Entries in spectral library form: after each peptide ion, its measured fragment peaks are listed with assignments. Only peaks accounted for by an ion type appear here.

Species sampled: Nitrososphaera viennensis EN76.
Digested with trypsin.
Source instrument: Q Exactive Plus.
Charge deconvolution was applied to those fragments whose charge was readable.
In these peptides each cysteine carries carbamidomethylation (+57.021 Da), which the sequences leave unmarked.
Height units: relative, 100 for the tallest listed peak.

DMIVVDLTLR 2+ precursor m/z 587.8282
(928.5800, 12) [y8+];
(815.4979, 91) [y7+];
(716.4294, 57) [y6+];
(617.3591, 35) [y5+];
(502.3315, 23) [y4+];
(360.1586, 29) [b3+];
(247.0746, 100) [b2+];
(219.0799, 61) [a2+];
(213.1591, 7) [internal IV];
(185.1657, 17) [internal IV-CO];
(175.1191, 16) [y1+];
(86.0970, 83) [Imm-L/I]
Assignment confidence: 99%

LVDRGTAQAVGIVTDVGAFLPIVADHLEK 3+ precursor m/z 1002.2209
(1724.9246, 13) [y16+];
(1623.8650, 2) [y15+];
(1496.8152, 12) [b15+];
(1409.7823, 42) [y13+];
(1352.7581, 6) [y12+];
(1281.7155, 26) [y11+];
(1280.7308, 6) [b13+];
(1181.6565, 26) [b12+];
(1134.6486, 13) [y10+];
(1068.5781, 30) [b11+];
(1021.5692, 100) [y9+];
(1011.5586, 21) [b10+];
(912.4880, 12) [b9+];
(841.4485, 2) [b8+];
(811.4283, 9) [y7+];
(746.4151, 2) [y14-NH3++];
(712.3628, 2) [y6+];
(534.8001, 2) [b11++];
(526.2974, 11) [y4+];
(316.1505, 4) [internal VTD];
(298.1396, 3) [internal VTD-H2O];
(270.1803, 3) [internal VGI];
(211.1443, 4) [internal LP]
Assignment confidence: 99%

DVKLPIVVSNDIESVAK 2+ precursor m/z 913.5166
(1826.0334, 4) [precursor+];
(1611.9301, 3) [y15+];
(1483.8394, 12) [y14+];
(1370.7537, 100) [y13+];
(1353.7350, 2) [y13-NH3+];
(1352.7452, 1) [y13-H2O+];
(1273.6967, 4) [y12+];
(1160.6160, 10) [y11+];
(1061.5458, 11) [y10+];
(962.4790, 10) [y9+];
(875.4443, 3) [y8+];
(765.4874, 2) [b7+];
(761.4053, 2) [y7+];
(646.3748, 4) [y6+];
(553.3327, 2) [b5+];
(533.2939, 2) [y5+];
(456.2816, 56) [b4+];
(438.2707, 22) [b4-H2O+];
(428.2868, 5) [a4+];
(423.2961, 1) [internal LPIV];
(409.2806, 3) [internal PIVV];
(404.2499, 3) [y4+];
(343.1974, 14) [b3+];
(341.2551, 2) [internal VKL];
(325.1874, 4) [b3-H2O+];
(310.2126, 5) [internal PIV];
(242.1861, 2) [internal KL];
(228.1703, 2) [internal VK];
(218.1497, 4) [y2+];
(215.1031, 4) [b2+];
(211.1443, 5) [internal LP];
(187.1077, 5) [a2+];
(183.1491, 4) [internal LP-CO];
(147.1129, 2) [y1+];
(129.1024, 72) [y1-H2O+]
Assignment confidence: 99%

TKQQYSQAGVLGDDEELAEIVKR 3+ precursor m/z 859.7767
(2331.1523, 12) [y21-NH3+];
(2220.1145, 6) [y20+];
(2092.0586, 12) [y19+];
(1928.9912, 13) [y18+];
(1824.9410, 2) [y17-NH3+];
(1749.8103, 1) [b16+];
(1713.9081, 11) [y16+];
(1642.8713, 8) [y15+];
(1585.8502, 1) [y14+];
(1486.7749, 65) [y13+];
(1468.7549, 4) [y13-H2O+];
(1376.6768, 2) [b13+];
(1373.6910, 100) [y12+];
(1355.6768, 4) [y12-H2O+];
(1316.6692, 16) [y11+];
(1204.6403, 8) [b11+];
(1201.6451, 22) [y10+];
(1174.5870, 6) [y21++];
(1165.5890, 3) [y21-H2O++];
(1102.0553, 4) [y20-NH3++];
(1091.5507, 39) [b10+];
(1086.6143, 19) [y9+];
(1074.5298, 4) [b10-NH3+];
(1068.6067, 1) [y9-H2O+];
(1063.5504, 8) [a10+];
(992.4788, 29) [b9+];
(975.4626, 3) [b9-NH3+];
(974.4746, 2) [b9-H2O+];
(957.5764, 26) [y8+];
(935.4536, 6) [b8+];
(921.4872, 1) [y17++];
(864.4194, 7) [b7+];
(828.5305, 37) [y7+];
(821.9427, 6) [y15++];
(793.4243, 2) [y14++];
(736.3651, 2) [b6+];
(718.3456, 2) [b6-H2O+];
(715.4468, 46) [y6+];
(658.8389, 2) [y11++];
(649.3314, 9) [b5+];
(644.4095, 22) [y5+];
(632.3088, 2) [b5-NH3+];
(515.3657, 14) [y4+];
(488.2339, 2) [b9-NH3++];
(486.2675, 4) [b4+];
(469.2404, 3) [b4-NH3+];
(468.2531, 1) [b4-H2O+];
(420.1870, 3) [internal QQY];
(417.1251, 1) [internal GDDE];
(402.2823, 14) [y3+];
(401.1650, 5) [internal LGDD];
(379.1614, 2) [internal QYS];
(374.1187, 3) [internal DEE];
(358.2062, 12) [b3+];
(344.1570, 1) [internal SQAG];
(340.1991, 2) [b3-H2O+];
(303.2140, 9) [y2+];
(288.0833, 2) [internal GDD];
(286.1385, 3) [internal LGD];
(257.1239, 5) [internal QQ];
(245.0765, 3) [internal DE];
(230.1498, 20) [b2+];
(228.1338, 2) [internal AGV];
(216.0980, 1) [internal SQ];
(212.1397, 5) [b2-H2O+];
(185.1284, 1) [internal LA]
Assignment confidence: 99%

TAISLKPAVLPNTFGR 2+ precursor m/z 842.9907
(1684.9788, 16) [precursor+];
(1399.8134, 4) [y13+];
(1312.7773, 2) [y12+];
(1199.6897, 15) [y11+];
(1071.5955, 100) [y10+];
(974.5467, 2) [y9+];
(804.4374, 4) [y7+];
(691.3516, 6) [y6+];
(486.2923, 3) [b5+];
(468.2818, 6) [b5-H2O+];
(458.2999, 3) [a5+];
(373.2079, 13) [b4+];
(355.1976, 27) [b4-H2O+];
(329.2195, 3) [internal SLK];
(286.1760, 5) [b3+];
(268.1658, 2) [b3-H2O+];
(242.1869, 5) [internal LK];
(201.1234, 4) [internal IS];
(173.0922, 7) [b2+];
(145.0974, 1) [a2+]
Assignment confidence: 99%